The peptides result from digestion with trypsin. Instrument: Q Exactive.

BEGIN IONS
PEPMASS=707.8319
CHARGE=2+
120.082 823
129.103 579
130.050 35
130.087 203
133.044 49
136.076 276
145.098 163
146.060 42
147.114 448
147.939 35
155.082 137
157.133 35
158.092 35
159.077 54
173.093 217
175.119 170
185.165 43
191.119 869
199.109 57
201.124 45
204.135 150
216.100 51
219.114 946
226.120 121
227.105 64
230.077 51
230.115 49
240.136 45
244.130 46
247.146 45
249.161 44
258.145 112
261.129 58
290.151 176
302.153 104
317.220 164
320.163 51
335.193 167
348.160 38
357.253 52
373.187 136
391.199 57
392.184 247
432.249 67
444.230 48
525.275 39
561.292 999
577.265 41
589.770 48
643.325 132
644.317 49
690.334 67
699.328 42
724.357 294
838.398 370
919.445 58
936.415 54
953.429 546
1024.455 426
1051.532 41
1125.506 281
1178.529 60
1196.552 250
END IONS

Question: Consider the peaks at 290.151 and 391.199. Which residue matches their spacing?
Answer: Gap: 101.048 | Match: threonine (T) | Residue mass: 101.048

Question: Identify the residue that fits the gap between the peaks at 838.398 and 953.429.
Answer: gap=115.031; residue=asparagine (N) with deamidation; residue mass=115.027

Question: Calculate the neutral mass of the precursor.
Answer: 1413.649 Da, found by subtracting 1.00728 from the m/z and multiplying the difference by 2.

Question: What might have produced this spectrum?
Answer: AFATAN[Deamidated]NYPESTK, 0.99

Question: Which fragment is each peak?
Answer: 561.292 y5 | 219.114 b2 | 191.119 a2 | 120.082 F immonium | 129.103 y1-H2O | 953.429 y8 | 147.114 y1 | 1024.455 y9 | 838.398 y7 | 724.357 y6 | 1125.506 y10 | 136.076 Y immonium | 1196.552 y11 | 173.093 int. AT | 130.087 y1-NH3 | 290.151 b3 | 335.193 y3 | 145.098 int. AT-CO | 155.082 int. AT-H2O | 373.187 b4-H2O | 226.120 int. ATA-H2O | 302.153 int. FAT-H2O | 227.105 int. PE | 1178.529 y11-H2O | 199.109 int. PE-CO | 391.199 b4 | 320.163 int. FAT | 230.077 int. N[Deamidated]N | 589.770 y11-H2O++ | 444.230 b5-H2O | 244.130 int. ATA | 699.328 precursor-NH3++ | 577.265 b6

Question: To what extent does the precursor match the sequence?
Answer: By calculation the m/z is 707.8279, which means an error of +5.7 ppm.

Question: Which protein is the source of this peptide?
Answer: Uncharacterized oxidoreductase At4g09670 (At4g09670, Q9SZ83), residues 46 to 58; number of other genes with the same peptide: 1.

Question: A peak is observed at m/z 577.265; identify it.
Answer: m/z 577.265 is labelled b6, which refers to the first 6 residues (AFATAN), charge 1+.

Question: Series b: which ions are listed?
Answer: b2, b3, b4 and b6.